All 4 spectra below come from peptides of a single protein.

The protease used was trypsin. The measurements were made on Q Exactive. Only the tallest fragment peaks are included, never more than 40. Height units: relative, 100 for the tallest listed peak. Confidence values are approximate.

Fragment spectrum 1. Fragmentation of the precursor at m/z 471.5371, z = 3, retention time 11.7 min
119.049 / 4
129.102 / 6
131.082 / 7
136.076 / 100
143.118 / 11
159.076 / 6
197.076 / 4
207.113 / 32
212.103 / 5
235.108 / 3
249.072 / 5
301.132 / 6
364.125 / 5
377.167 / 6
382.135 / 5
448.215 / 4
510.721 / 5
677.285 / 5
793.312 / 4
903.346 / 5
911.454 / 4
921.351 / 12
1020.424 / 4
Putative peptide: YASAVEDHYKDD
Estimated probability: 0.99
Other possibilities: none close
Annotated peaks:
119.049 / 4 ?
129.102 / 6 ?
131.082 / 7 internal-AS-CO
136.076 / 100 immonium Y
143.118 / 11 ?
159.076 / 6 internal-AS
197.076 / 4 ?
207.113 / 32 a2
212.103 / 5 ?
235.108 / 3 b2
249.072 / 5 y2
301.132 / 6 internal-HY
364.125 / 5 internal-EDH-H2O
377.167 / 6 y3
382.135 / 5 internal-EDH
448.215 / 4 ?
510.721 / 5 y8^2+
677.285 / 5 y5
793.312 / 4 ?
903.346 / 5 y7-H2O
911.454 / 4 ?
921.351 / 12 y7
1020.424 / 4 y8

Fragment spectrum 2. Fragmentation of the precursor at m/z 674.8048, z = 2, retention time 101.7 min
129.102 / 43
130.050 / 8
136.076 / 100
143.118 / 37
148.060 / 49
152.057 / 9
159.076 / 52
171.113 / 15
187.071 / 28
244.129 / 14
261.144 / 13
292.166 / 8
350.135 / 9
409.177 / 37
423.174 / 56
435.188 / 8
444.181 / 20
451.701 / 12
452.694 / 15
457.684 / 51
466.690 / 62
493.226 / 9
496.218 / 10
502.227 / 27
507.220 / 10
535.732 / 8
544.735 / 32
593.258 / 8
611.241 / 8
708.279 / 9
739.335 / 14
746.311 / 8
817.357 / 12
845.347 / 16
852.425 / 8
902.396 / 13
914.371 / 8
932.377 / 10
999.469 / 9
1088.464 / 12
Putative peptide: DAYKDDHSVGIE
Estimated probability: 0.99
Other possibilities: none close
Annotated peaks:
129.102 / 43 ?
130.050 / 8 y1-H2O
136.076 / 100 immonium Y
143.118 / 37 internal-GI-CO
148.060 / 49 y1
152.057 / 9 ?
159.076 / 52 a2
171.113 / 15 internal-GI
187.071 / 28 b2
244.129 / 14 internal-KD
261.144 / 13 y2
292.166 / 8 internal-YK
350.135 / 9 b3
409.177 / 37 ?
423.174 / 56 b7^2+
435.188 / 8 ?
444.181 / 20 ?
451.701 / 12 ?
452.694 / 15 ?
457.684 / 51 b8-H2O^2+
466.690 / 62 b8^2+
493.226 / 9 ?
496.218 / 10 internal-KDDH
502.227 / 27 ?
507.220 / 10 b9-H2O^2+
535.732 / 8 b10-H2O^2+
544.735 / 32 b10^2+
593.258 / 8 b5
611.241 / 8 ?
708.279 / 9 b6
739.335 / 14 ?
746.311 / 8 ?
817.357 / 12 ?
845.347 / 16 b7
852.425 / 8 ?
902.396 / 13 ?
914.371 / 8 b8-H2O
932.377 / 10 b8
999.469 / 9 y9
1088.464 / 12 b10

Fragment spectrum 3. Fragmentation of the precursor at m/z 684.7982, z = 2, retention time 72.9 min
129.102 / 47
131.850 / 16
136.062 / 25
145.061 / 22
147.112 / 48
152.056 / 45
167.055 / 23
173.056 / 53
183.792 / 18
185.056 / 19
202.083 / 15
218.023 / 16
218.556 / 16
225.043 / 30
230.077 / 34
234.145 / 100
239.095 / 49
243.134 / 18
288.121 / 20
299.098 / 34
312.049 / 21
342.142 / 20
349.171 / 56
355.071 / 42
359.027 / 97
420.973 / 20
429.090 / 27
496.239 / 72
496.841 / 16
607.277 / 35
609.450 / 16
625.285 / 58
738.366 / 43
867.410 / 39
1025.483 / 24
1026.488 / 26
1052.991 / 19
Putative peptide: DGGNSAEIEFDSK
Estimated probability: 0.99
Other possibilities: none close
Annotated peaks:
129.102 / 47 y1-H2O
131.850 / 16 ?
136.062 / 25 ?
145.061 / 22 a2
147.112 / 48 y1
152.056 / 45 ?
167.055 / 23 ?
173.056 / 53 b2
183.792 / 18 ?
185.056 / 19 ?
202.083 / 15 a3
218.023 / 16 ?
218.556 / 16 ?
225.043 / 30 ?
230.077 / 34 b3
234.145 / 100 y2
239.095 / 49 ?
243.134 / 18 internal-EI
288.121 / 20 internal-SAE
299.098 / 34 ?
312.049 / 21 ?
342.142 / 20 ?
349.171 / 56 y3
355.071 / 42 ?
359.027 / 97 ?
420.973 / 20 ?
429.090 / 27 ?
496.239 / 72 y4
496.841 / 16 ?
607.277 / 35 y5-H2O
609.450 / 16 ?
625.285 / 58 y5
738.366 / 43 y6
867.410 / 39 y7
1025.483 / 24 y9
1026.488 / 26 y9 isotope
1052.991 / 19 ?

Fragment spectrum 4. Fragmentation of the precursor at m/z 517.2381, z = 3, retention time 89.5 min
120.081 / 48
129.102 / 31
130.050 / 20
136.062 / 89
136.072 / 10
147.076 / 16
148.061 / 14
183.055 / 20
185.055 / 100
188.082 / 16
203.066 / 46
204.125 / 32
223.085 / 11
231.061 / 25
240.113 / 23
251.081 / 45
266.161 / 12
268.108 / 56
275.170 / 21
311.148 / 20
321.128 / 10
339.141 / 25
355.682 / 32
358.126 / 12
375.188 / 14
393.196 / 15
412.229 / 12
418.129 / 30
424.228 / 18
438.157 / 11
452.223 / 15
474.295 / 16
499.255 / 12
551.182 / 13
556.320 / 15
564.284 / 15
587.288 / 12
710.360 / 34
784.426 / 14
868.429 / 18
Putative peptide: DDGGSHIGTPNSHKQ
Estimated probability: 0.99
Other possibilities: none close
Annotated peaks:
120.081 / 48 ?
129.102 / 31 ?
130.050 / 20 y1-NH3
136.062 / 89 ?
136.072 / 10 ?
147.076 / 16 y1
148.061 / 14 ?
183.055 / 20 ?
185.055 / 100 ?
188.082 / 16 ?
203.066 / 46 a2
204.125 / 32 ?
223.085 / 11 ?
231.061 / 25 b2
240.113 / 23 ?
251.081 / 45 ?
266.161 / 12 ?
268.108 / 56 ?
275.170 / 21 y2
311.148 / 20 ?
321.128 / 10 internal-NSH-H2O
339.141 / 25 internal-NSH
355.682 / 32 y6^2+
358.126 / 12 ?
375.188 / 14 ?
393.196 / 15 ?
412.229 / 12 y3
418.129 / 30 ?
424.228 / 18 ?
438.157 / 11 ?
452.223 / 15 ?
474.295 / 16 ?
499.255 / 12 y4
551.182 / 13 b6-H2O
556.320 / 15 ?
564.284 / 15 internal-PNSHK
587.288 / 12 ?
710.360 / 34 y6
784.426 / 14 ?
868.429 / 18 y8

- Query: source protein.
  GPI anchored protein, putative (AFUA_4G09600, Q4WPK6, Aspergillus fumigatus).

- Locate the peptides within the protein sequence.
  DAYKDDHSVGIE (183-194), DDGGSHIGTPNSHKQ (468-482), DGGNSAEIEFDSK (510-522), YASAVEDHYKDD (523-534).

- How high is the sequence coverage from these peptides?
  52 of its 980 residues (5%).